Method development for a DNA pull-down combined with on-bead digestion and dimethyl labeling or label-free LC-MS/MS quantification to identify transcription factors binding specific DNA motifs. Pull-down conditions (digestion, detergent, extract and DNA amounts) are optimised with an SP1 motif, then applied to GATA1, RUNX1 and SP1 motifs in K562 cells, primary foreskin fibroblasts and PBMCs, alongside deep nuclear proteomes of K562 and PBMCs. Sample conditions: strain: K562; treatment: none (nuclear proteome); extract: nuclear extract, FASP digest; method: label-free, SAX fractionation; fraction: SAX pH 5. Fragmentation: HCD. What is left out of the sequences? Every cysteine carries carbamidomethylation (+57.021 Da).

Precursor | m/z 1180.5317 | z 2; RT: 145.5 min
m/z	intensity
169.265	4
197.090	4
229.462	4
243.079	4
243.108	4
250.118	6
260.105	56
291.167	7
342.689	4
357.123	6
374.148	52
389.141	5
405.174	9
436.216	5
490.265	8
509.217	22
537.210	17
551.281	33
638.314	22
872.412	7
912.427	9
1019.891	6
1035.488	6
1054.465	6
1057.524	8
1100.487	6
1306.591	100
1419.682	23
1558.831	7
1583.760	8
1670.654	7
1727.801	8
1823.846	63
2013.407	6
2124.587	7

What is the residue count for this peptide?
Its length is 21 residues.

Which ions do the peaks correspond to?
291.167 (y_3), 551.281 (y_5), 638.314 (y_6), 872.412 (y_8), 1035.488 (y_9), 1306.591 (y_12), 1419.682 (y_13), 1823.846 (y_17), 912.427 (y_17^2+), 260.105 (b_2), 374.148 (b_3), 537.210 (b_4), 1054.465 (b_9), 436.216 (y_4-18), 243.079 (b_2-17), 357.123 (b_3-17), 509.217 (a_4), 243.108 (int QN), 405.174 (int YPGS)

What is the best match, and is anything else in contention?
MQNYPGSYLPSSYSFSPYGSK
Est. probability: 99%
Also possible: none in contention